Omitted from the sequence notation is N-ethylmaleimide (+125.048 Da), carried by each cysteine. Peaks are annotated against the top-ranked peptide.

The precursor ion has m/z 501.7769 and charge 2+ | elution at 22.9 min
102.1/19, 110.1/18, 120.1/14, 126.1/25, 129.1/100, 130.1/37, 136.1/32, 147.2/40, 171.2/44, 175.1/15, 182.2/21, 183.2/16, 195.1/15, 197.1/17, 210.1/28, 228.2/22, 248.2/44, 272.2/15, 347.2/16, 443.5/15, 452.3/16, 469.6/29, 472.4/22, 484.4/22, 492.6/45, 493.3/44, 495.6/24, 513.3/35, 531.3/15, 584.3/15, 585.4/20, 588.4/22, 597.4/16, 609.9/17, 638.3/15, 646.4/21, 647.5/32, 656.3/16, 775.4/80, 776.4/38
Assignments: {"y1-H2O": 129.1, "y1": 147.2, "b2-H2O": 210.1, "b2": 228.2, "y2": 248.2, "b5^2+": 272.2, "y3": 347.2, "y8^2+": 452.3, "prec-H2O^2+": 492.6, "y5": 531.3, "b6-H2O": 638.3, "y6": 646.4, "b6": 656.3, "y7": 775.4, "y7 13C": 776.4}
Rank 1: (ac)-GKEDALVTK
Assignment confidence: 85%
Mods: acetylation on the N-terminus
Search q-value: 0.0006
Neutral mass: 1001.539 Da

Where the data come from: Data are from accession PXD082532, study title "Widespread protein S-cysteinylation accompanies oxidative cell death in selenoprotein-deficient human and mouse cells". Species in the dataset: Homo sapiens and Mus musculus. Recorded for this sample: extract: in-gel tryptic digest. Enzymatic digestion was performed using trypsin. Instrument = Orbitrap Fusion Lumos; fragmentation = HCD. Fragment masses are of low resolution, good to about 0.5 m/z.